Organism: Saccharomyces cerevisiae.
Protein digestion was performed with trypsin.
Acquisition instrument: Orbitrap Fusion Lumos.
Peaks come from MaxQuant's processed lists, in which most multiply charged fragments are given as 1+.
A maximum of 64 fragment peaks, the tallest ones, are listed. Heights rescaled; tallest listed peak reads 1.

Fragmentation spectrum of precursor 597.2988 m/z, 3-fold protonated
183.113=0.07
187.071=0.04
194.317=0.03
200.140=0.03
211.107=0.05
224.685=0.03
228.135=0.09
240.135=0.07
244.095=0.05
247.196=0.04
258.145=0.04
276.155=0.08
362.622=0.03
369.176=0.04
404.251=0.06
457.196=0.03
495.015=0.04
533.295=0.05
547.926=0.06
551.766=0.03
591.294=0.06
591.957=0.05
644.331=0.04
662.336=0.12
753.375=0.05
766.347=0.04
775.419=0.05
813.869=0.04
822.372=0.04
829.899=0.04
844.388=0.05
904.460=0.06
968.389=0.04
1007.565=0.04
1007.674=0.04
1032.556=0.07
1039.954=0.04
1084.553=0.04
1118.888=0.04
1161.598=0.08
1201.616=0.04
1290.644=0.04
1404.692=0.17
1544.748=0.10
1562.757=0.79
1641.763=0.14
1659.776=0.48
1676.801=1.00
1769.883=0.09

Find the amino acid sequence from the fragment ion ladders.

Given a precursor m/z of 597.2988 and a charge of 3+, the neutral mass equals 1788.875 Da.

In the y series, reading runs from the C-terminus and begins at water plus a proton (19.018):
y2 276.155: +257.137 = a gap that may be E + K, or R + T (this step gives no order)
y3 404.251: +128.096 = K
y4 533.295: +129.044 = E
y5 662.336: +129.041 = E
y6 775.419: +113.083 = L/I
y7 904.460: +129.041 = E
y8 1032.556: +128.096 = K
y9 1161.598: +129.042 = E
y10 1290.644: +129.046 = E
y11 1404.692: +114.048 = N
y13 1562.757: +158.065 = a gap that may be A + S, or G + T (this step gives no order)
y14 1676.801: +114.044 = N
Interval from the last y ion to the full peptide (MH+): 113.08 = L/I

These steps get as far as LN[158.065 Da]NEEKELEEK[257.137 Da], leaving the gaps open. L stands for leucine or isoleucine, which have the same mass.

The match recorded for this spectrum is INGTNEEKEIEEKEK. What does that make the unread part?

The gap of 158.065 is GT, calculated 158.069.
The gap of 257.137 is EK, calculated 257.138.
The peptide's calculated mass is 1788.874 Da.

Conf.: confident, 99%
Fragment annotation:
  200.140 a2
  211.107 b2-NH3
  228.135 b2
  244.095 int NE
  258.145 y2-H2O
  276.155 y2
  369.176 b4-NH3
  404.251 y3
  533.295 y4
  591.294 parent-H2O+++
  644.331 y5-H2O
  662.336 y5
  753.375 y12++
  775.419 y6
  829.899 y14-H2O++
  904.460 y7
  1032.556 y8
  1161.598 y9
  1290.644 y10
  1404.692 y11
  1544.748 y13-H2O
  1562.757 y13
  1659.776 y14-NH3
  1676.801 y14